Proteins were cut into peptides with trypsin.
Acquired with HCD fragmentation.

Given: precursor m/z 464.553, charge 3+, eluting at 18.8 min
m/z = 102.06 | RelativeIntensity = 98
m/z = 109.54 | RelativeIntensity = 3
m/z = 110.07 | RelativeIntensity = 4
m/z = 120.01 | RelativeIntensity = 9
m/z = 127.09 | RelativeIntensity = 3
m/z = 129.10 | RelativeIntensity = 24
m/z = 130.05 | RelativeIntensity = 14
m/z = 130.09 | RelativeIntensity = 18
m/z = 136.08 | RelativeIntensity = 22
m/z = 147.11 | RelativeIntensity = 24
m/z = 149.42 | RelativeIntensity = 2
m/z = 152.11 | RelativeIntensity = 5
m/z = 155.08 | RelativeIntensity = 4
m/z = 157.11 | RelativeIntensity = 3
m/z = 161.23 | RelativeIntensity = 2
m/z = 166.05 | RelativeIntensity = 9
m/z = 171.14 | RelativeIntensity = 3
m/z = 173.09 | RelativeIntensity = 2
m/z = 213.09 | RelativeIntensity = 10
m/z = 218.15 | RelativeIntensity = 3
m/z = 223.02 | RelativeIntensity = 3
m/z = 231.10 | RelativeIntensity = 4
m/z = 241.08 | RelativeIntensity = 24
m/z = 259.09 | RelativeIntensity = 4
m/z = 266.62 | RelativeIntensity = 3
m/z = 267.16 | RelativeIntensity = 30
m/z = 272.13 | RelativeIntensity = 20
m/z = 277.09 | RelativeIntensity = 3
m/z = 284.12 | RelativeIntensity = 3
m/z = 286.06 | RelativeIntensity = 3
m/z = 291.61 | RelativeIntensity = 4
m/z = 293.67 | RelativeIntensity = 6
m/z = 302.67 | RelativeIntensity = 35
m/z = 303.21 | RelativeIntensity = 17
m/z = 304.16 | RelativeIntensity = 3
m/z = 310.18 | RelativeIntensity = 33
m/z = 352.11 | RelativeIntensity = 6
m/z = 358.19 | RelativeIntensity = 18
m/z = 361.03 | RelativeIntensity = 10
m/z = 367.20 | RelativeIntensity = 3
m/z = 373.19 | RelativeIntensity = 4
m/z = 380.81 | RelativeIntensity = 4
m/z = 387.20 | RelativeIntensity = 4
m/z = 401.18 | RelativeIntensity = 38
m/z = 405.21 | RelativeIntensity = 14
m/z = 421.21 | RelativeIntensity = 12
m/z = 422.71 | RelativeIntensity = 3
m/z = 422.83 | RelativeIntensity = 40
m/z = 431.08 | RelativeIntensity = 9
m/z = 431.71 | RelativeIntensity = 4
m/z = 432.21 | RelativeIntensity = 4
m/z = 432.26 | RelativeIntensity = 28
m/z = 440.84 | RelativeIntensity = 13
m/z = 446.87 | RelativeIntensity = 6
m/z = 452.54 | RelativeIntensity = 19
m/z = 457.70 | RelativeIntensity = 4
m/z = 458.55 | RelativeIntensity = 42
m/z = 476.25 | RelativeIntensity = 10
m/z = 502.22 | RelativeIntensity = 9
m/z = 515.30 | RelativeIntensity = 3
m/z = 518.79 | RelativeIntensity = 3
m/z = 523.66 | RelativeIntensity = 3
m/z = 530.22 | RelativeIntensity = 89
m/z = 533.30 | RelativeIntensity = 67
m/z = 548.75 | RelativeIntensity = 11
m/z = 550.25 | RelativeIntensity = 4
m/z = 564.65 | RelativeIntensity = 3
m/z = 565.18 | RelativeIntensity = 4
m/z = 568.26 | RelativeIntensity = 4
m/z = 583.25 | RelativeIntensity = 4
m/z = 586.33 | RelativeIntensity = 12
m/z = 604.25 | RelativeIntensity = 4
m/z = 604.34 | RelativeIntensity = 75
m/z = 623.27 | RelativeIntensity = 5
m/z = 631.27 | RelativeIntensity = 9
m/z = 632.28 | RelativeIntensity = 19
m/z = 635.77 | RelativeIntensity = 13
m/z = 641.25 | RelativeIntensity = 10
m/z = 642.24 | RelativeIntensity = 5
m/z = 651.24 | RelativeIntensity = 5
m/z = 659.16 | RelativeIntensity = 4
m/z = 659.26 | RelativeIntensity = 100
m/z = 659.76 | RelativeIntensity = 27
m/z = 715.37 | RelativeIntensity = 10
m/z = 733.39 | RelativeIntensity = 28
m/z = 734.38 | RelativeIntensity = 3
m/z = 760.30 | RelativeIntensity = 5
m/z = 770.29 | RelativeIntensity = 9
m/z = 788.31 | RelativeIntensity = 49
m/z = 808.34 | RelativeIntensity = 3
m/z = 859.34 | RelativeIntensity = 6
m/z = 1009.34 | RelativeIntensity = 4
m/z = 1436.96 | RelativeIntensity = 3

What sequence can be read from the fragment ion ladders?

The neutral mass is 1390.637 Da for the 3+ precursor at m/z 464.553.

In the y series, reading runs from the C-terminus and begins at water plus a proton (19.018):
y1 147.11: +128.09 = K
y2 303.21: +156.10 = R
y3 432.26: +129.05 = E
y4 533.30: +101.04 = T
y5 604.34: +71.04 = A
y6 733.39: +129.05 = E
Going from the last y ion to the whole peptide (MH+): 658.25 = an unresolved gap

Stepping through the b ions from the N-terminus, beginning from a proton (1.007):
b2 272.13: +271.12 = a gap that may be D + R (this step gives no order)
b3 401.18: +129.05 = E
b4 530.22: +129.04 = E
b5 659.26: +129.04 = E
b6 788.31: +129.05 = E
b7 859.34: +71.03 = A

What the steps support is [271.12]EEEEATERK; they leave the rest open.

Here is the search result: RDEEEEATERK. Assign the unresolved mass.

The gap of 271.12 is RD, calculated 271.128.
Peptide mass: 1390.632 Da (calculated).

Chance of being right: 99%
Peak assignments: 659.26 b5 | 102.06 immonium E | 530.22 b4 | 604.34 y5 | 533.30 y4 | 788.31 b6 | 458.55 precursor-H2O(3+) | 401.18 b3 | 302.67 y5(2+) | 267.16 y4(2+) | 432.26 y3 | 733.39 y6 | 129.10 y1-H2O | 241.08 int. EE-H2O | 147.11 y1 | 272.13 b2 | 358.19 y6-H2O(2+) | 130.09 y1-NH3 | 303.21 y2 | 586.33 y5-H2O | 641.25 b5-H2O | 715.37 y6-H2O | 213.09 int. TE-H2O | 502.22 a4 | 631.27 a5 | 770.29 b6-H2O | 859.34 b7 | 293.67 y5-H2O(2+) | 642.24 b5-NH3 | 152.11 y2(2+) | 623.27 b10(2+) | 387.20 int. TER | 259.09 int. EE | 373.19 a3 | 155.08 int. AT-H2O | 231.10 int. TE | 431.71 y7(2+) | 422.71 y7-H2O(2+) | 367.20 y6(2+) | 515.30 y4-H2O | 173.09 int. AT